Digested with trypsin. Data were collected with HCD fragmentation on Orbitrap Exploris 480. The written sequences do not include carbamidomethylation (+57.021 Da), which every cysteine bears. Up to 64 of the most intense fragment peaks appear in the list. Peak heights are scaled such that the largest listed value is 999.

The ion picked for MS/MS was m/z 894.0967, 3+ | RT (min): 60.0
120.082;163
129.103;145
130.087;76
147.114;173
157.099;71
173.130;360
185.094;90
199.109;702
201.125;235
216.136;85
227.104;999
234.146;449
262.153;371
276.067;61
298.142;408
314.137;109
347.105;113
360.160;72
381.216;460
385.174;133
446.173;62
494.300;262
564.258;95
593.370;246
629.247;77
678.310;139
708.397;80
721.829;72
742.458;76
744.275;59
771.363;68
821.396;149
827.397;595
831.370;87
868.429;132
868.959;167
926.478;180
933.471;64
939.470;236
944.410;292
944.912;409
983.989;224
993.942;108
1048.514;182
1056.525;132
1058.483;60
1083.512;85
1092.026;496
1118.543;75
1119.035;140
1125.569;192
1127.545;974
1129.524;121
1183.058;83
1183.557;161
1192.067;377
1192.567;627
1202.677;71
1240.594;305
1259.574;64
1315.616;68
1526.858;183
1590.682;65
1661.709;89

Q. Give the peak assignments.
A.
y(1): 147.114
y(2): 234.146
y(3): 381.216
y(4): 494.300
y(5): 593.370
y(6): 708.397
y(7): 868.429
y(8): 939.470
y(10): 1125.569
y(11): 1240.594
y(15)++: 868.959
y(16)++: 926.478
y(17)++: 983.989
y(18)++: 1048.514
y(19)++: 1092.026
y(20)++: 1127.545
y(21)++: 1192.067
y(22)+++: 827.397
b(2): 201.125
y(1)-H2O: 129.103
y(1)-NH3: 130.087
y(2)-H2O: 216.136
y(19)-NH3++: 1083.512
y(20)-H2O++: 1118.543
y(20)-NH3++: 1119.035
y(21)-H2O++: 1183.058
y(21)-NH3++: 1183.557
a(2): 173.130
internal-SP-CO: 157.099
internal-SP: 185.094
internal-PE-CO: 199.109
internal-PE: 227.104
internal-CD: 276.067
internal-PEA: 298.142
internal-SPE: 314.137
internal-ACD: 347.105
internal-SPEA: 385.174
internal-VACD: 446.173
internal-PEASED: 629.247
Imm-F: 120.082
y(21)++ M+1: 1192.567

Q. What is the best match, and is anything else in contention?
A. LSPEASEDDLNRLDSVACDVLFSK, high